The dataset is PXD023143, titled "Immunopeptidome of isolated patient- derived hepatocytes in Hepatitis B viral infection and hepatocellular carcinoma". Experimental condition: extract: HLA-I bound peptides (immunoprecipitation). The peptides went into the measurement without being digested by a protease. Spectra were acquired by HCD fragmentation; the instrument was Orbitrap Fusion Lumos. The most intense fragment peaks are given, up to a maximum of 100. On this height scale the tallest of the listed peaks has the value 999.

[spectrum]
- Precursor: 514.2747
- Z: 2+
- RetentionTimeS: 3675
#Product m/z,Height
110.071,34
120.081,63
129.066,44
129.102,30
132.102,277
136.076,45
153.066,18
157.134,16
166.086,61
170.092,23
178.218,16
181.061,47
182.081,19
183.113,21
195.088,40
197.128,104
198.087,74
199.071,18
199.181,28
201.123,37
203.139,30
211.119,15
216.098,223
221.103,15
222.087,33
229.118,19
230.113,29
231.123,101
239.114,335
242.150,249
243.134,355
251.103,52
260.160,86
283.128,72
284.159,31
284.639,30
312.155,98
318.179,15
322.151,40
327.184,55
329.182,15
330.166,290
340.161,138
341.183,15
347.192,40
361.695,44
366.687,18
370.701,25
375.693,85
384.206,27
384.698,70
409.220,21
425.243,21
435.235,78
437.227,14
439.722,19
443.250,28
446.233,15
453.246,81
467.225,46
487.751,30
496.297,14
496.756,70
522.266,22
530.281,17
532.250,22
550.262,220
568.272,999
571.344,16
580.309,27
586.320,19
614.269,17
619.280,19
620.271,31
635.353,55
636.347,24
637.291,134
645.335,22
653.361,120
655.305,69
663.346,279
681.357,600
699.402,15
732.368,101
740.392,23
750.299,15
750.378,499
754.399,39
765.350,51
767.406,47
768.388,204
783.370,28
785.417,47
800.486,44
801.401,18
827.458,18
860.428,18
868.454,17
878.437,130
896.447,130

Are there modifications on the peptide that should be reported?
No, nothing to report.

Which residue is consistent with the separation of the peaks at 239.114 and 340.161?
For a gap of 101.047, the match is threonine (T), with residue mass 101.048.

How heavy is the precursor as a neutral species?
Computed: 1026.535 Da. Method: (m/z − 1.00728) × 2.

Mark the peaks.
568.272 -> b5, 681.357 -> b6, 750.378 -> b7-H2O, 243.134 -> y2-NH3, 239.114 -> b2, 330.166 -> y3-NH3, 663.346 -> b6-H2O, 132.102 -> y1, 242.150 -> y2-H2O, 216.098 -> internal SQ, 550.262 -> b5-H2O, 768.388 -> b7, 340.161 -> b3, 896.447 -> b8, 878.437 -> b8-H2O, 653.361 -> a6, 260.160 -> y2, 375.693 -> b7-H2O^2, 453.246 -> b4, 435.235 -> b4-H2O, 198.087 -> internal SQ-H2O, 384.698 -> b7^2, 467.225 -> internal HTLD, 347.192 -> y3, 322.151 -> b3-H2O, 201.123 -> internal IS, 110.071 -> H immonium, 284.639 -> b5^2, 443.250 -> y4-NH3, 740.392 -> a7, 183.113 -> internal IS-H2O, 439.722 -> b8-H2O^2, 229.118 -> internal LD, 868.454 -> a8, 341.183 -> b6^2, 221.103 -> b2-H2O, 211.119 -> a2, 329.182 -> y3-H2O

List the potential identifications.
THTLDISQL (99%)